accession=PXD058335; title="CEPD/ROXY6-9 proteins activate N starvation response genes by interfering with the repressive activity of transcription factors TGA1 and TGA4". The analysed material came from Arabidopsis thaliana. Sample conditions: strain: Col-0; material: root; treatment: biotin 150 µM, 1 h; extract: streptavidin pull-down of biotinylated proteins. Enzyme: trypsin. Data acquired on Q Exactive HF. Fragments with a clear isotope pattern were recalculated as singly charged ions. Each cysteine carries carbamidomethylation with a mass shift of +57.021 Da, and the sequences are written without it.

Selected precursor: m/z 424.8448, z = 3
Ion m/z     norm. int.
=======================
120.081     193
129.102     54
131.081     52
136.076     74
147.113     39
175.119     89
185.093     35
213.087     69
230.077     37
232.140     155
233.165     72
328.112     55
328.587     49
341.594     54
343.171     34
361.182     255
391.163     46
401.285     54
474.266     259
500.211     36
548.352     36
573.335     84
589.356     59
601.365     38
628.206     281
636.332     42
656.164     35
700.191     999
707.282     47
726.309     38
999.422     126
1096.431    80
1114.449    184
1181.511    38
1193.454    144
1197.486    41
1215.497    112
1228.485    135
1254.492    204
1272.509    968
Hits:
1. GTDCLDVLEGR + a calcium ion in place of two protons (+37.947 Da) (site open), probability 90%
Fragment ions: 131.08 is a2; 175.12 is y1; 232.14 is y2; 343.17 is y3-H2O; 361.18 is y3; 474.27 is y4; 500.21 is y8++; 573.34 is y5; 700.19 is b6; 726.31 is y6; 999.42 is y8; 1096.43 is y9-H2O; 1114.45 is y9; 1197.49 is y10-H2O; 1215.50 is y10